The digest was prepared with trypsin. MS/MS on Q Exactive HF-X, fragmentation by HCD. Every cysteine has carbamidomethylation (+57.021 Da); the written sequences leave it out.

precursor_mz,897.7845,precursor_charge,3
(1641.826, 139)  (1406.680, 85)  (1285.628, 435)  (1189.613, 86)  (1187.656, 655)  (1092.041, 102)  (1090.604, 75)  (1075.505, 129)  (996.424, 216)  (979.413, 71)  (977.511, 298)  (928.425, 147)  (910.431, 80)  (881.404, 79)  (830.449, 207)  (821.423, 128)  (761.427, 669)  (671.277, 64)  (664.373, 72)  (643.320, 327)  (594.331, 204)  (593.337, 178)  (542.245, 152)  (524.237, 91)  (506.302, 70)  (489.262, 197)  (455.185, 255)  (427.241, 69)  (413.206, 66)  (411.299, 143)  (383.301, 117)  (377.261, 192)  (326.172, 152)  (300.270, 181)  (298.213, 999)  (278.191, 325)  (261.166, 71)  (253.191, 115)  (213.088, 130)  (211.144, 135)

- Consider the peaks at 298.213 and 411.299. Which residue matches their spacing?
  The residue matching the gap of 113.086 is leucine or isoleucine (L/I), residue mass 113.084.

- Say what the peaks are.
  - 278.191: y2
- 377.261: y3
- 506.302: y4
- 593.337: y5
- 664.373: y6
- 761.427: y7
- 928.425: y8
- 1075.505: y9
- 1285.628: y11
- 643.320: y11²⁺
- 298.213: b3
- 411.299: b4
- 261.166: y2-NH3
- 830.449: y8-H3PO4
- 977.511: y9-H3PO4
- 489.262: y9-H3PO4²⁺
- 1090.604: y10-H3PO4
- 1187.656: y11-H3PO4
- 594.331: y11-H3PO4²⁺
- 1641.826: y15-H3PO4
- 821.423: y15-H3PO4²⁺
- 1092.041: y20-H3PO4²⁺
- 383.301: a4
- 211.144: internal LP
- 213.088: internal PD
- 326.172: internal LPD
- 413.206: internal PDLS
- 542.245: internal PDLSE

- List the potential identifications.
  AILLPDLSEPNNEPLFS(ph)PASEVPR(+6) (confidence 0.99)